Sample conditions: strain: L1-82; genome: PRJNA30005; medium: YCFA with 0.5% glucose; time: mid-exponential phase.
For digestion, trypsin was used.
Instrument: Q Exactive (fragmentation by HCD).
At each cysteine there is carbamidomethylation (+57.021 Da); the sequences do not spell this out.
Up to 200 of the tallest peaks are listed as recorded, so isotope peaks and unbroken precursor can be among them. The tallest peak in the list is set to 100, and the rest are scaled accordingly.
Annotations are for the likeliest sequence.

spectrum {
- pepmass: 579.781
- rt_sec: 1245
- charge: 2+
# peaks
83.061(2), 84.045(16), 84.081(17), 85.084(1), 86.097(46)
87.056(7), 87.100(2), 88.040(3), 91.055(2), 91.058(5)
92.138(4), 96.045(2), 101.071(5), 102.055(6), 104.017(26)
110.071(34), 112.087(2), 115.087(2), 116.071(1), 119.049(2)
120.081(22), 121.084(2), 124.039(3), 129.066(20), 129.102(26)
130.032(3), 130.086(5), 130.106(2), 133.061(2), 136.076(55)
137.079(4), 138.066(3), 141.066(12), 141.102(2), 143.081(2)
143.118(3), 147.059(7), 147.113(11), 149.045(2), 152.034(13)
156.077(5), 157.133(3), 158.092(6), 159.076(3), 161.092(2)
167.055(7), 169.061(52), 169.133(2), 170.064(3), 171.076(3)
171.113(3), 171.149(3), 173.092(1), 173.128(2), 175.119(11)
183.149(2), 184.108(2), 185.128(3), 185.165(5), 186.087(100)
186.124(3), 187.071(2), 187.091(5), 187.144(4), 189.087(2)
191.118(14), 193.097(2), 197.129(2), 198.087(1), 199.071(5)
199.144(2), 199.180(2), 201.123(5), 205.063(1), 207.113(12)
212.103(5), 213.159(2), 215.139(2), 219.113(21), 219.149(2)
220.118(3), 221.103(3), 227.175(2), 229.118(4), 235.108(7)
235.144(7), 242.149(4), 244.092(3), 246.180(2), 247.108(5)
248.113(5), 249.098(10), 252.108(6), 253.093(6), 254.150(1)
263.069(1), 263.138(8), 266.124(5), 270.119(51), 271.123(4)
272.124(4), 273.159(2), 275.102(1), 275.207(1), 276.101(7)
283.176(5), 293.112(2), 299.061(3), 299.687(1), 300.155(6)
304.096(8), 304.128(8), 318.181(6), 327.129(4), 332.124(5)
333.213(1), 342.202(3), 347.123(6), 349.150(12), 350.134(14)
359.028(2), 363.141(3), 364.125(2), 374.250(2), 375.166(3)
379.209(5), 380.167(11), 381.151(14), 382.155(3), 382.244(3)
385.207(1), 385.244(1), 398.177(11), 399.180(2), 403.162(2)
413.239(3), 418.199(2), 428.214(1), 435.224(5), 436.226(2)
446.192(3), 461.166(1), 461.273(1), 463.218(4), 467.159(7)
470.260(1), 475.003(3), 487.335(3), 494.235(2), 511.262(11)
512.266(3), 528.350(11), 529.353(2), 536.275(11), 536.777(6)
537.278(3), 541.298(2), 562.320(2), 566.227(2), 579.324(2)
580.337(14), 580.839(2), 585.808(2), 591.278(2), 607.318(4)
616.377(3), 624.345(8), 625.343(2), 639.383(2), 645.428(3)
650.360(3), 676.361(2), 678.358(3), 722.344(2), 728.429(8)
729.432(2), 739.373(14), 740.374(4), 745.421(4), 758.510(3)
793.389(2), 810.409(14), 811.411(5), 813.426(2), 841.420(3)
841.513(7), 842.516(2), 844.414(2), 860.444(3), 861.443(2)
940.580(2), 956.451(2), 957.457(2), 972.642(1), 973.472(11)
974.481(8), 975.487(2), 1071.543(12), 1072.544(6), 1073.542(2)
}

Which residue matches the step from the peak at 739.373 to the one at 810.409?
The step is 71.036; alanine (A) has residue mass 71.037 and matches it.

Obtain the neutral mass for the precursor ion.
Evaluating 2 × (m/z − 1.00728) gives 1157.547 Da.

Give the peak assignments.
133.061 y1; 270.119 y2; 398.177 y3; 511.262 y4; 624.345 y5; 739.373 y6; 810.409 y7; 973.472 y8; 186.087 b2; 349.150 b3; 252.108 y2-H2O; 253.093 y2-NH3; 380.167 y3-H2O; 381.151 y3-NH3; 494.235 y4-NH3; 607.318 y5-NH3; 722.344 y6-NH3; 793.389 y7-NH3; 956.451 y8-NH3; 169.061 b2-NH3; 332.124 b3-NH3; 403.162 b4-NH3; 158.092 a2; 159.076 AD-CO internal; 187.071 AD internal; 199.180 II-CO internal; 201.123 DI-CO internal; 207.113 YA-CO internal; 227.175 II internal; 229.118 DI internal; 235.108 YA internal; 242.149 IQ internal; 266.124 QH internal; 300.155 ADI internal; 342.202 DII internal; 350.134 YAD internal; 379.209 IQH internal; 413.239 ADII internal; 463.218 YADI internal; 470.260 DIIQ internal; 84.045 imm(Q-NH3); 86.097 imm(L/I); 87.056 imm(N); 88.040 imm(D); 101.071 imm(Q); 110.071 imm(H); 136.076 imm(Y); 87.100 imm(L/I)+i; 137.079 imm(Y)+i; 170.064 b2-NH3+i; 187.091 b2+i; 271.123 y2+i; 382.155 y3-NH3+i; 399.180 y3+i; 512.266 y4+i; 625.343 y5+i; 740.374 y6+i; 811.411 y7+i; 957.457 y8-NH3+i; 974.481 y8+i; 975.487 y8+2i

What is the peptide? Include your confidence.
GQYADIIQHN (0.99)

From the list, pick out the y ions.
y1, y2, y3, y4, y5, y6, y7 and y8.